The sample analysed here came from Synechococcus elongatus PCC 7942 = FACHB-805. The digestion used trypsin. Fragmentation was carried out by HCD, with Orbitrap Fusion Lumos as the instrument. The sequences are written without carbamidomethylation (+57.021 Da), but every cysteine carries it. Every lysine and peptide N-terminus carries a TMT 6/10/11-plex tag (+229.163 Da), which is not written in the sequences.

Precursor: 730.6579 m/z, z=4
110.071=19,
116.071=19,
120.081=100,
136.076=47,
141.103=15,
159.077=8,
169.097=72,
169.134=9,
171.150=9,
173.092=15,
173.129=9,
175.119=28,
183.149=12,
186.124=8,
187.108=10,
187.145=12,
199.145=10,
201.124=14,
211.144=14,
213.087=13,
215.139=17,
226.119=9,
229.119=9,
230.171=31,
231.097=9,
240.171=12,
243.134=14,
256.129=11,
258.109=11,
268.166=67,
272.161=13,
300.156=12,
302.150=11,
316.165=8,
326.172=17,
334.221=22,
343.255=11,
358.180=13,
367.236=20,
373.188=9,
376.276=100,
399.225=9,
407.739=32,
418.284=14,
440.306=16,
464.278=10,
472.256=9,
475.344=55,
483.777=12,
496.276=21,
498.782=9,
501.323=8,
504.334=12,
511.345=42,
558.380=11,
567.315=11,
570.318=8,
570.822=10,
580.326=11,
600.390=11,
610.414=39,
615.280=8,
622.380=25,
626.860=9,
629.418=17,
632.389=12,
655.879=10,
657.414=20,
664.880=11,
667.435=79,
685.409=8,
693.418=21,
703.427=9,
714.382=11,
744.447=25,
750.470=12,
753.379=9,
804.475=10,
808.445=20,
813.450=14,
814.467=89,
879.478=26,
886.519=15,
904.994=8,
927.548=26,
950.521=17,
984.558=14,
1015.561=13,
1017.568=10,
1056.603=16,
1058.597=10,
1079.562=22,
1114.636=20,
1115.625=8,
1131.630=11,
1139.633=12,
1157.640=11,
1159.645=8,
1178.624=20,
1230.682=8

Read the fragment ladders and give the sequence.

The uncharged mass of the precursor at m/z 730.6579 (4+) is 2918.602 Da.

From the C-terminus, the y series, with water plus one proton (19.018) as its origin:
y1 376.276: +357.258 = K(+229.16)
y2 475.344: +99.068 = V
y3 622.380: +147.036 = M(+15.99)
y4 693.418: +71.038 = A
y5 808.445: +115.027 = D
y6 879.478: +71.033 = A
y7 950.521: +71.043 = A
y8 1079.562: +129.041 = E
y9 1178.624: +99.062 = V
What is left from the last y ion to MH+: 1740.99 = a gap of unknown composition

From the N-terminus, the b series, with one proton (1.007) as its origin:
b2 440.306: +439.299 = a gap (could be L/I + P, after taking off the terminal +229.16, in either order)
b3 511.345: +71.039 = A
b4 610.414: +99.069 = V
b5 667.435: +57.021 = G
b6 814.467: +147.032 = M(+15.99)
b7 927.548: +113.081 = L/I
b8 1056.603: +129.055 = E
b9 1157.640: +101.037 = T

Between the cleavages of b 1157.640 and y 1178.624, by the precursor mass: 584.35 = a gap of unknown composition

Sequence with mass gaps: <gap 439.299>AVGM[Oxidation]LET<gap 584.35>VEAADAM[Oxidation]VK. Any L could be I.

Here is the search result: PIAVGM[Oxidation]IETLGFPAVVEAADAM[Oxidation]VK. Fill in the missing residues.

439.299 = [TMT6plex]-PI (calculated 439.300)
584.35 = LGFPAV (calculated 584.332)
Its calculated mass is 2918.590 Da, and the precursor gives 2918.602.

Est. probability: 98%
Matched peaks: 376.276 [y1 +K]; 475.344 [y2 +V]; 622.380 [y3 +M[Oxidation]]; 693.418 [y4 +A]; 808.445 [y5 +D]; 879.478 [y6 +A]; 950.521 [y7 +A]; 1079.562 [y8 +E]; 1178.624 [y9 +V]; 440.306 [b2 +PI]; 511.345 [b3 +A]; 610.414 [b4 +V]; 667.435 [b5 +G]; 814.467 [b6 +M[Oxidation]]; 927.548 [b7 +I]; 1056.603 [b8 +E]; 1157.640 [b9 +T]; 558.380 [y3-CH4SO]; 629.418 [y4-CH4SO]; 744.447 [y5-CH4SO]; 886.519 [y7-CH4SO]; 1015.561 [y8-CH4SO]; 1114.636 [y9-CH4SO]; 750.470 [b6-CH4SO]; 1139.633 [b9-H2O]; 258.109 [internal-AAD]; 268.166 [internal-PAV]; 272.161 [internal-TLG]; 300.156 [internal-VEA]; 302.150 [internal-GFP]; 316.165 [internal-FPA]; 367.236 [internal-PAVV]; 373.188 [internal-GFPA]; 399.225 [internal-AVVE]; 496.276 [internal-PAVVE]; 567.315 [internal-PAVVEA]; 120.081 [imm F]; 230.171 [tag ion]; 1115.625 [y9-CH4SO isotope]